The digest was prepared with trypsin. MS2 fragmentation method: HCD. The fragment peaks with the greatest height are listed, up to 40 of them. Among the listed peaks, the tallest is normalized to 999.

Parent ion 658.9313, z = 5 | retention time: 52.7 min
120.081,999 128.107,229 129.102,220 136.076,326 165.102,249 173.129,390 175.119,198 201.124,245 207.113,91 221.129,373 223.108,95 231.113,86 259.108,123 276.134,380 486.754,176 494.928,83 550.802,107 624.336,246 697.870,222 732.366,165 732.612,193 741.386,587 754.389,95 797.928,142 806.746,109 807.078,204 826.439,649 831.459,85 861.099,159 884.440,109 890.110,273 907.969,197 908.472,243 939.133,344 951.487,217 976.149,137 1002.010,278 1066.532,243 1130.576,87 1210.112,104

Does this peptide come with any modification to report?
No modifications to list.

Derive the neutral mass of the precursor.
Neutral mass: 3289.620 Da; formula: (m/z − 1.00728) × 5.

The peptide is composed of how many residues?
The peptide is 28 residues long.

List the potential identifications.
{"VTFQFSYGTKETSYGLSFFKPRPGNFER": 0.99}

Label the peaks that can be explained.
- immonium F, 120.08
- immonium Y, 136.08
- a2, 173.13
- y1, 175.12
- b2, 201.12
- internal FQ, 276.13
- y8²⁺, 486.75
- y9²⁺, 550.80
- y10²⁺, 624.34
- y11²⁺, 697.87
- y12²⁺, 741.39
- y13²⁺, 797.93
- y21³⁺, 806.75
- y21³⁺ iso1, 807.08
- y14²⁺, 826.44
- y22³⁺, 861.10
- y23³⁺, 890.11
- y15²⁺, 907.97
- y15²⁺ iso1, 908.47
- y24³⁺, 939.13
- y16²⁺, 951.49
- y17²⁺, 1002.01
- y18²⁺, 1066.53
- y19²⁺, 1130.58

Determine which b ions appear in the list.
b2.

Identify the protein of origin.
Sorting and assembly machinery component 50 homolog (SAMM50, Q9Y512, Homo sapiens), residues 159 to 186.

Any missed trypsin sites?
1 altogether: after K10.

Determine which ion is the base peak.
Peak m/z 120.081 -> immonium F: the immonium ion of phenylalanine.